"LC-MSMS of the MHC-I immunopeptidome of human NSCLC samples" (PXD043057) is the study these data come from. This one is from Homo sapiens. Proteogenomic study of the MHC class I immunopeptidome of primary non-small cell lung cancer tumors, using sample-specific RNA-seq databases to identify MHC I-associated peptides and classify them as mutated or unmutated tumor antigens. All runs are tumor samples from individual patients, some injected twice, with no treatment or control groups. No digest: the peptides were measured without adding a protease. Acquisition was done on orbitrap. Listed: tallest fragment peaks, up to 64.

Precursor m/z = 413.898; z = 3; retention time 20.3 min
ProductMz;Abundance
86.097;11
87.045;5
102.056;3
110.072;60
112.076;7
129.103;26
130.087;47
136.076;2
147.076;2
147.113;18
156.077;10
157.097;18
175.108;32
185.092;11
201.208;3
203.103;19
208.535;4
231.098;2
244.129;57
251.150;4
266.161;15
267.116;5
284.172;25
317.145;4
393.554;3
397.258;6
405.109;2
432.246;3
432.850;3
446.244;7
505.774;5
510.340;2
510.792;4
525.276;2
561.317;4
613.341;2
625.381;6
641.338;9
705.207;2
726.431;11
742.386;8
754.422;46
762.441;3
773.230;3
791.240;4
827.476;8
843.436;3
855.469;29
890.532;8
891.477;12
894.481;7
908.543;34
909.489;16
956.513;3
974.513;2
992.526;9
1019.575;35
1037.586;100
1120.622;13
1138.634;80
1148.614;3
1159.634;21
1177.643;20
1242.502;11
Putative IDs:
1. TTEGRNALIHK (prob. 99%)
Modifications: none
Calculated monoisotopic mass: 1238.6731 Da
Matched intensity: 58%
Backbone bonds with an ion: 7 of 10
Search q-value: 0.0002
From protein: ATP-dependent RNA helicase A (DHX9, Q08211)
Residues: 1014-1024
Peaks accounted for:
1037.586,y9
1138.634,y10
110.072,imm H
130.087,y1-NH3
1019.575,y9-H2O
908.543,y8
175.108,a2
129.103,y1-H2O
284.172,y2
203.103,b2
147.113,y1
266.161,y2-H2O
1120.622,y10-H2O
185.092,b2-H2O
86.097,imm L/I
397.258,y3
251.150,internal IH
843.436,b8
956.513,b9
102.056,imm E
510.340,y4
231.098,internal TE